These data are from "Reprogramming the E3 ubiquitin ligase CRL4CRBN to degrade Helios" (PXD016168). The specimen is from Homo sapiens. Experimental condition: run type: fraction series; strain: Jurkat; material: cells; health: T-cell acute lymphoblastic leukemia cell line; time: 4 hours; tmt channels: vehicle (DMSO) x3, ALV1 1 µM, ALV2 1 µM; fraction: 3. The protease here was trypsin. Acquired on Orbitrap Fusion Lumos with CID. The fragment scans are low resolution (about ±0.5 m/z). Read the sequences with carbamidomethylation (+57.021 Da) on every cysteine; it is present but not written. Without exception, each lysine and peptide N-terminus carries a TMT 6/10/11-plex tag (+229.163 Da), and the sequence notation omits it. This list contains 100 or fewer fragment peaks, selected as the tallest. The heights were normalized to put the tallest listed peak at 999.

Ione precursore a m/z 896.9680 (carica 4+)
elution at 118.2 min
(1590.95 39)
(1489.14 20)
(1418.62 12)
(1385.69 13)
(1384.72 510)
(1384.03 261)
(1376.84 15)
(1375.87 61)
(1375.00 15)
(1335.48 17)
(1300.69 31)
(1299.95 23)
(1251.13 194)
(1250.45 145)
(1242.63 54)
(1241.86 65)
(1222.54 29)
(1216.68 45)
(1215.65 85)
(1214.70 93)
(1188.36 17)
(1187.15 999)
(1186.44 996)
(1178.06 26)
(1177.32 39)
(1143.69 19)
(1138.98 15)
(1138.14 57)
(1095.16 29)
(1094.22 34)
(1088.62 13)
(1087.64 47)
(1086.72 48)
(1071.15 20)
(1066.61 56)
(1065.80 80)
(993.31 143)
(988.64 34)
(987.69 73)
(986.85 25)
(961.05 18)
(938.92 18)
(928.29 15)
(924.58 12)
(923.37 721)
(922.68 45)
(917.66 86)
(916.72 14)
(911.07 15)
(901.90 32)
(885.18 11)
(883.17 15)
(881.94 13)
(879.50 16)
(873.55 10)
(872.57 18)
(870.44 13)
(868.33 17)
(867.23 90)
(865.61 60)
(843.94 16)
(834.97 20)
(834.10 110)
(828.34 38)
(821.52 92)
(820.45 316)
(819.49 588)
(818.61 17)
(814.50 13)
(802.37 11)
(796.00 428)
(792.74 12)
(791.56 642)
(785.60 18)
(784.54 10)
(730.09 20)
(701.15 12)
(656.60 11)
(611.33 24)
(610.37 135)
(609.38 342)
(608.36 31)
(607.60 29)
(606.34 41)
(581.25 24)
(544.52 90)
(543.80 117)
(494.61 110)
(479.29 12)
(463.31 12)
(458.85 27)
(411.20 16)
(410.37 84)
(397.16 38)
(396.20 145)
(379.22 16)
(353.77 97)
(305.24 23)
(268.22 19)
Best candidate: GPPQPLPAVQPSGPINM[Oxidation]EETRPEGSYFSK
Est. probability: 0.99
Other contenders: none close
Elemental formula: C154[13C]8H252N38[15N]2O49S
Calculated monoisotopic mass: 3583.8387 Da
Precursor error: +1.2 ppm
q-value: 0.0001
Species: Homo sapiens
Fragment assignments:
ion	m/z
y19^2	1186.44
b6	819.49
b4	609.38
b6 isotope	820.45
y23^2	1384.03
y20^2	1250.45
y3	610.37
b9^2	543.80
b5^2	353.77
b10	1214.70
y6	917.66
b10 isotope	1215.65
b6^2	410.37
y16^2	1065.80
b8	987.69
b9	1086.72
b8 isotope	988.64
y3 isotope	611.33